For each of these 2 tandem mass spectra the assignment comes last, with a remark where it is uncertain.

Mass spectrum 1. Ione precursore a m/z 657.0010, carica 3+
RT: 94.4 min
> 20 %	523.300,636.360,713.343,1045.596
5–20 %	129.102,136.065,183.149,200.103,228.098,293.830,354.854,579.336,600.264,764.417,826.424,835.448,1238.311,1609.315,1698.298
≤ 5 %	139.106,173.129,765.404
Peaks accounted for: 579.336 y(5), 636.360 y(6) +G, 764.417 y(7) +Q, 835.448 y(8) +A, 1045.596 y(10) +PL, 523.300 y(10)++, 228.098 b(3)-H3PO4, 600.264 b(7)-H3PO4, 713.343 b(8)-H3PO4, 826.424 b(9)-H3PO4, 200.103 AQ internal
Best hit: GS(ph)TGDTVLLPLAQGGHRPL
Estimated probability: 40%
Also possible: GSTGDT(ph)VLLPLAQGGHRPL (prob. 25%); GST(ph)GDTVLLPLAQGGHRPL (prob. 20%)
Protein's organism: Homo sapiens

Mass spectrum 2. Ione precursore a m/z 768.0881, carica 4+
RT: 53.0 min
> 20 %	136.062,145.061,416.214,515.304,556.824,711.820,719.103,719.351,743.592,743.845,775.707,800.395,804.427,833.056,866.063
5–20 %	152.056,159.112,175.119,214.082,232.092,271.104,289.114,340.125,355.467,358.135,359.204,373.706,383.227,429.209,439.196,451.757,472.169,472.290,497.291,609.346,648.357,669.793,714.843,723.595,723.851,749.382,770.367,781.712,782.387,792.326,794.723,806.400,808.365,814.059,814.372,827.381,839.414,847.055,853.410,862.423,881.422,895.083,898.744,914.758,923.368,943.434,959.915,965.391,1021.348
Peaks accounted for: 175.119 y(1) +R, 515.304 y(4) +PSR, 383.227 y(6)++ +HI, 451.757 y(7)++ +H, 556.824 y(9)++ +PI, 853.410 y(14)++, 808.365 y(20)+++, 145.061 b(2) +SG, 232.092 b(3) +S, 289.114 b(4) +G, 497.291 y(4)-H2O, 648.357 y(11)-H2O++, 804.427 y(14)-H3PO4++, 214.082 b(3)-H2O, 271.104 b(4)-H2O, 358.135 b(5)-H2O, 743.592 prec-H3PO4++++, 743.845 prec-H3PO4++++ isotope
Best hit: SGSGSVGN(deam)GS(ph)SRYSPS(ph)QNSPIHHIPSRR
Estimated probability: 35%
Also possible: SGSGSVGNGSSRYS(ph)PSQNS(ph)PIHHIPSRR as its M+1 isotope (prob. 30%); SGSGSVGNGSS(ph)RYSPSQNS(ph)PIHHIPSRR as its M+1 isotope (prob. 5%); SGSGSVGNGS(ph)SRYSPSQNS(ph)PIHHIPSRR as its M+1 isotope (prob. 5%)

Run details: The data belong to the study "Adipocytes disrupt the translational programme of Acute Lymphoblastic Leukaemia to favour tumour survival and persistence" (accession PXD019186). Sample source (organism): Homo sapiens. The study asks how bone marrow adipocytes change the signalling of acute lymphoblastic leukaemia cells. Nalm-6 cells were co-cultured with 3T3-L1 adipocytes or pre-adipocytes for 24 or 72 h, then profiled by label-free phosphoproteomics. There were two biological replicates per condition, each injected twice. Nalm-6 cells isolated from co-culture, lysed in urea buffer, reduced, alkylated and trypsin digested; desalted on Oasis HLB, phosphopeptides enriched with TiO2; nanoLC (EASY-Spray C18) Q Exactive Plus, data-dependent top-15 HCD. Sample conditions: strain: Nalm-6; material: leukaemia cells isolated from co-culture; health: acute lymphoblastic leukaemia; medium: RPMI 1640 with 10% FBS; extract: phosphopeptides (TiO2 enrichment). Enzyme: trypsin.